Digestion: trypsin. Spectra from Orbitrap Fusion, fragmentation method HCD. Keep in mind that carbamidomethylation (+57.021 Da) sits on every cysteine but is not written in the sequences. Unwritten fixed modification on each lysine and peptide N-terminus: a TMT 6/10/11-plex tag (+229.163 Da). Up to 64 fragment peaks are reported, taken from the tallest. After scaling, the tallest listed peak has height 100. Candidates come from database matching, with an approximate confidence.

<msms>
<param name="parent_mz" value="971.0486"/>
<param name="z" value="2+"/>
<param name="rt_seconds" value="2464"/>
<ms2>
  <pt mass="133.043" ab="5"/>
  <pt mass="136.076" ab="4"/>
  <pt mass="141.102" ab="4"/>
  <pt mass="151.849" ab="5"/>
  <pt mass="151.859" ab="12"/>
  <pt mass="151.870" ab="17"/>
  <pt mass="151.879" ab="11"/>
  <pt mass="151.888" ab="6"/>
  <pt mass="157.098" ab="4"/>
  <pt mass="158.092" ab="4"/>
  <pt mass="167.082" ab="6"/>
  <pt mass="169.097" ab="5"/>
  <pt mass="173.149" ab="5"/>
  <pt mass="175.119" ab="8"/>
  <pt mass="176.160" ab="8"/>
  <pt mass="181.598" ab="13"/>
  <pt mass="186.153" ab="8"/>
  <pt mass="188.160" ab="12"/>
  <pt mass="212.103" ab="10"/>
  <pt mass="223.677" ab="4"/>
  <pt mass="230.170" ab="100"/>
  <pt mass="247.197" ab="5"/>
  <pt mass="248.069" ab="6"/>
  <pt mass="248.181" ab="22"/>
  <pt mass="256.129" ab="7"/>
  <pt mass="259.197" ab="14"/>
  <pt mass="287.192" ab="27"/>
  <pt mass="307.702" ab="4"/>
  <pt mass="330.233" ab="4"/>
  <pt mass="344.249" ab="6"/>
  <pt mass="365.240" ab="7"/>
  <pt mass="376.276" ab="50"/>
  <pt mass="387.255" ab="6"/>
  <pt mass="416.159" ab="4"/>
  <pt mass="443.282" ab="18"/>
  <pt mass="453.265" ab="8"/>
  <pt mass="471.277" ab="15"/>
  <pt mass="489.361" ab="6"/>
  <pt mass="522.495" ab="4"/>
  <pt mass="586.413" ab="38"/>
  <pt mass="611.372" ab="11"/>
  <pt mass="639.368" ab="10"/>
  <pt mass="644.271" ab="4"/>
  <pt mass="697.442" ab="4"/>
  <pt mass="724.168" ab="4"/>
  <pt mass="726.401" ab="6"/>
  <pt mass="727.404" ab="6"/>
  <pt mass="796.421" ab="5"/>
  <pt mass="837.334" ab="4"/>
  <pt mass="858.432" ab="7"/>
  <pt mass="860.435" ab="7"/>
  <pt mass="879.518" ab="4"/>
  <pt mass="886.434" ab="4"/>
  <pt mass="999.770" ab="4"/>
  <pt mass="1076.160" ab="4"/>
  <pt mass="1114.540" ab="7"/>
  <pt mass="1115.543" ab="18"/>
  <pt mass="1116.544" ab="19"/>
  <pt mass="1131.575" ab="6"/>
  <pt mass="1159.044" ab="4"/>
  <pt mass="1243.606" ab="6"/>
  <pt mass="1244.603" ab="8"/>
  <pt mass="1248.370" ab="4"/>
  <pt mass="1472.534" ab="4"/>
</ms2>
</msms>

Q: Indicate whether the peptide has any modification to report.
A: No reportable modification.

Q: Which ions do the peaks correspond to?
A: y1 +K = 376.276; y2 +I = 489.361; y3 +P = 586.413; b1 +G = 287.192; b3 +PS = 471.277; b5 +PA = 639.368; b6 +S = 726.401; b7 +C = 886.434; b9 +ID = 1114.540; y11-NH3 2+ = 727.404; b3-H2O = 453.265; a1 = 259.197; a3 = 443.282; a5 = 611.372; a7 = 858.432; internal SPA = 256.129; internal PASC = 416.159; internal PASCID = 644.271; immonium C(cam) = 133.043; intact tag = 230.170

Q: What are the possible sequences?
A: GPSPASCIDQLPIK [0.99]

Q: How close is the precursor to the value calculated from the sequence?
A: Expected m/z 971.0476; deviation +1.0 ppm.